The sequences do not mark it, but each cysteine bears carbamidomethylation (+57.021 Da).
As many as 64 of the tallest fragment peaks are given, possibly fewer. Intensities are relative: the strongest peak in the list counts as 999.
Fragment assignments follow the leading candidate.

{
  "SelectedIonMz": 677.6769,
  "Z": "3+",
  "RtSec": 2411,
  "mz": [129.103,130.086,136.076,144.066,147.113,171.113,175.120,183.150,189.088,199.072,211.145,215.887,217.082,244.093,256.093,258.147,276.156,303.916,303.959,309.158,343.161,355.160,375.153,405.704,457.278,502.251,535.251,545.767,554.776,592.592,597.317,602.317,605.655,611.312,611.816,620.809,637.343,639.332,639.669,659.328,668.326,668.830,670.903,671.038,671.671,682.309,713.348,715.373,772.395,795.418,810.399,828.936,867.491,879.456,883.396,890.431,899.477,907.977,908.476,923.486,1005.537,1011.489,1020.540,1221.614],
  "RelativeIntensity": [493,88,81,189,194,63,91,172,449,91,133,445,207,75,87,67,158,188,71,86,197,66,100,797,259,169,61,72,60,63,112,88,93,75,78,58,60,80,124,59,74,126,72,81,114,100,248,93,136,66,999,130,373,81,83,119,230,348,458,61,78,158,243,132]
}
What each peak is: y1 +K 147.113 | y2 +E 276.156 | y4 +PE 502.251 | y6 +PN 713.348 | y7 +P 810.399 | y7^2 405.704 | y8 +L 923.486 | y9 +P 1020.540 | y13^2 715.373 | y14^2 +N 772.395 | y15^2 +L 828.936 | y16^2 +T 879.456 | y17^2 +G 907.977 | y17^3 605.655 | y18^3 +T 639.332 | b2 +DT 217.082 | b4 +GT 375.153 | b9 883.396 | b10 +K 1011.489 | b11^2 +P 554.776 | b12 +L 1221.614 | b12^2 611.312 | y1-H2O 129.103 | y1-NH3 130.086 | y2-H2O 258.147 | b2-H2O 199.072 | b3-H2O 256.093 | b11-H2O^2 545.767 | b12-H2O^2 602.317 | a2 189.088 | precursor-H2O^3 671.671 | internal-PL-CO 183.150 | internal-PL 211.145 | internal-PPN 309.158 | internal-PPNPE 535.251 | b12^2 isotope 611.816 | y18^3 isotope 639.669 | y17^2 isotope 908.476
Proposed peptides: {"DTGTLNHGSKPLPPNPEEK": "99%"}
Modified residues: none
Molecular formula: C87H139N25O31
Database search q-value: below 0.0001
Measured neutral mass: 2030.009 Da
Residues the ladder does not order: H7-S9, P14-N15, P16-E17

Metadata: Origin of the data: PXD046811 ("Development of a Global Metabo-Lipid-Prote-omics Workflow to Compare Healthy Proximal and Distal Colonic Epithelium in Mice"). Source species: Mus musculus. Experimental condition: genotype: wild type; health: healthy. The proteins were cleaved with trypsin. The mass spectrometer used was Q Exactive HF-X, with HCD as the fragmentation method.